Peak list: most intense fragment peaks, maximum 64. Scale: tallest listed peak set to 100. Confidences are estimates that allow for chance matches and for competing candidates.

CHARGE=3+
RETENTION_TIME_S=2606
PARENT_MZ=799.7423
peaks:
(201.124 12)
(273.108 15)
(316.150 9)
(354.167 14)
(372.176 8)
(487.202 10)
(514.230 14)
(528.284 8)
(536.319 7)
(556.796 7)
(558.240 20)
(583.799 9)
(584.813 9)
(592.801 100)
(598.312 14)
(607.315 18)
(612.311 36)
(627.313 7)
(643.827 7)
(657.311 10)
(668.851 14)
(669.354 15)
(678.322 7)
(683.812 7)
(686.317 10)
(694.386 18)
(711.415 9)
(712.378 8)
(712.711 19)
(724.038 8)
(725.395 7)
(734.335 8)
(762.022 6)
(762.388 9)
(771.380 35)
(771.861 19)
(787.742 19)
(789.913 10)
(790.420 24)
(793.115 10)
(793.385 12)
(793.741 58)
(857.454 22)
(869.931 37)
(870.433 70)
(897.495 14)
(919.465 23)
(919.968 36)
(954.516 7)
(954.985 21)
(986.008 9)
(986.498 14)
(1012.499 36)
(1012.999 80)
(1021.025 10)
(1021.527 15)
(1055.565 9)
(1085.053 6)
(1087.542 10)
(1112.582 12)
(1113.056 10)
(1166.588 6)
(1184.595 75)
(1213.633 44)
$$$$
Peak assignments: 528.284 b9 2+ | 536.319 y4 | 556.796 b10 2+ | 583.799 y10-H2O 2+ | 592.801 y10 2+ | 598.312 b11-H2O 2+ | 607.315 b11 2+ | 694.386 y6 | 711.415 b6 | 793.741 precursor-H2O 3+ | 857.454 y7 | 897.495 b7 | 954.516 b8 | 986.498 y8 | 1055.565 b9 | 1087.542 y9 | 1112.582 b10 | 1166.588 y10-H2O | 1184.595 y10 | 1213.633 b11
Proposed sequence: LLRAQEWGTGTPTEYSAFLTR
Chance of being right: 99%
Chemical formula: C108H165N29O33; Precursor mass error: -3.1 ppm; Matched intensity: 37%; Precursor neutral mass: 2396.205 Da

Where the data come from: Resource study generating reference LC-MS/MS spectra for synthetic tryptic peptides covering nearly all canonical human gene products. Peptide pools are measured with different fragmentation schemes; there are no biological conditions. Fragmentation technique: HCD. The sample consists of synthetic peptides.